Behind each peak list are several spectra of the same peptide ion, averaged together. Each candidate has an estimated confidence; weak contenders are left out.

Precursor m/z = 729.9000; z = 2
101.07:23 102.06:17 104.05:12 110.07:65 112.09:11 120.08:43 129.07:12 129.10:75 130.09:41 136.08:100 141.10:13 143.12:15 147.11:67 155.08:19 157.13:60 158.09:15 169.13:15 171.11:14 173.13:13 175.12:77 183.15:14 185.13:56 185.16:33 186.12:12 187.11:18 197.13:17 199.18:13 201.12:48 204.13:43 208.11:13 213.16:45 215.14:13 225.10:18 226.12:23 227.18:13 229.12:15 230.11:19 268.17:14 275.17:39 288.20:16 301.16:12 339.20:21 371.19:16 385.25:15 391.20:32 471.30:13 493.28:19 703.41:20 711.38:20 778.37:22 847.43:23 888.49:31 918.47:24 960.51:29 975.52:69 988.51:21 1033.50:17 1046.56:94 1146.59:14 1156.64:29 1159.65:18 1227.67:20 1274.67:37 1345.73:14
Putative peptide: LADIASGQPLPVAGK and a sodium ion in place of a proton (+21.982 Da), position not fixed by the fragments
Estimated confidence: firm, 99%
Could also be: none
Taxon: Escherichia coli
Peak labels: {"226.12": "y2", "493.28": "y5", "703.41": "y7", "888.49": "y9", "975.52": "y10", "1046.56": "y11", "1159.65": "y12", "1274.67": "y13", "185.13": "b2", "208.11": "y2-H2O", "157.13": "a2", "268.17": "internal-PVA", "339.20": "internal-QPL", "371.19": "internal-ADIA", "101.07": "immonium Q"}

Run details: The sample was prepared from Escherichia coli. Fragmentation type: HCD.